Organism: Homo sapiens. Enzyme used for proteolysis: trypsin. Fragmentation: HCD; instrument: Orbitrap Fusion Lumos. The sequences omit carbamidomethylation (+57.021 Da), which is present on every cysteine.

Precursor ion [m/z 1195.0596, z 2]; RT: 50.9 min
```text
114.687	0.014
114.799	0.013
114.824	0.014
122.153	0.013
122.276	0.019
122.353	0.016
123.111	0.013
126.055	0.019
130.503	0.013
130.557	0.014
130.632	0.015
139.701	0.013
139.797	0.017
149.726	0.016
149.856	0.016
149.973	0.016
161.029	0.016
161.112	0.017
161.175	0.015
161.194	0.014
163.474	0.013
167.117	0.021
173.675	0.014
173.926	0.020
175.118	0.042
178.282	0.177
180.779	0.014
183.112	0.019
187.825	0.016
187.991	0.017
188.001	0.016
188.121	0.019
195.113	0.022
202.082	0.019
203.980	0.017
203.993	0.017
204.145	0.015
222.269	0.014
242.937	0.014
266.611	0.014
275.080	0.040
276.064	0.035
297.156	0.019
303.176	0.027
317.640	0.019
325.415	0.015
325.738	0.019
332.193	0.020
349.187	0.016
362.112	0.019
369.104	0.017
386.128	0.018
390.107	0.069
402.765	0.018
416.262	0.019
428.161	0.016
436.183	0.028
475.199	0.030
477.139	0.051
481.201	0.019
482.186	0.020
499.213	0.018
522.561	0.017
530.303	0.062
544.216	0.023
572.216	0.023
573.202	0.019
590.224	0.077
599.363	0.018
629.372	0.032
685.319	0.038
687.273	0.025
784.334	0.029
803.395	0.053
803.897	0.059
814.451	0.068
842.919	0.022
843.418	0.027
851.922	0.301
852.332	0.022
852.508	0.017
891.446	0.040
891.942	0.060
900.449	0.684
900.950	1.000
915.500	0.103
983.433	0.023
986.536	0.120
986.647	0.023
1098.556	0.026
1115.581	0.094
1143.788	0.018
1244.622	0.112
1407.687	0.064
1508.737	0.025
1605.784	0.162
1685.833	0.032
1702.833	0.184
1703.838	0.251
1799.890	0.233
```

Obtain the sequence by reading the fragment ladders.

The precursor appears at m/z 1195.0596 with charge 2+; its neutral mass is 2388.105 Da.

Beginning at water plus a proton (19.018), read the y ions from the C-terminus:
y1 175.118: +156.100 = R
y2 303.176: +128.058 = Q
y3 416.262: +113.086 = L/I
y4 530.303: +114.041 = N
y5 629.372: +99.069 = V
y7 814.451: +185.079 = tentatively A + N, or G + Q, order unknown
y8 915.500: +101.049 = T
y9 986.536: +71.036 = A
y10 1115.581: +129.045 = E
y11 1244.622: +129.041 = E
y12 1407.687: +163.065 = Y
y13 1508.737: +101.050 = T
y14 1605.784: +97.047 = P
y15 1702.833: +97.049 = P
y16 1799.890: +97.057 = P
Delta mass, final y ion to intact peptide (MH+): 589.22 = a gap (residues unknown)

b ions, from the N-terminus, starting at a proton (1.007):
b(n) 475.199: +474.192 = a gap (residues unknown)
b(n) 590.224: +115.025 = D
b(n) 687.273: +97.049 = P
b(n) 784.334: +97.061 = P

From these steps alone: [474.192]DPPPTYEEAT[185.079]VNLQR. Read L as L or I.

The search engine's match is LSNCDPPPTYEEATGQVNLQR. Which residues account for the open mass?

- LSNC[Carbamidomethyl]: calculated 474.190, observed 474.192
- GQ: calculated 185.080, observed 185.079
Calculated mass 2388.102 Da; observed 2388.105 Da.

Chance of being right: 99%
What each peak is:
internal PP-CO: 167.117
y1: 175.118
b2-H2O: 183.112
internal PP: 195.113
internal SN: 202.082
internal NC: 275.080
internal CD: 276.064
b3-H2O: 297.156
y2: 303.176
internal SNC: 362.112
internal NCD: 390.107
y3: 416.262
b4: 475.199
internal SNCD: 477.139
y4: 530.303
b5-H2O: 572.216
b5-NH3: 573.202
b5: 590.224
y5: 629.372
internal PPPTYE: 685.319
b6: 687.273
b7: 784.334
y14++: 803.395
y14++ 13C: 803.897
y7: 814.451
y15-H2O++: 842.919
y15-NH3++: 843.418
y15++: 851.922
y16-H2O++: 891.446
y16-NH3++: 891.942
y16++: 900.449
y16++ 13C: 900.950
y8: 915.500
y9: 986.536
y10-NH3: 1098.556
y10: 1115.581
y11: 1244.622
y12: 1407.687
y13: 1508.737
y14: 1605.784
y15: 1702.833
y15 13C: 1703.838
y16: 1799.890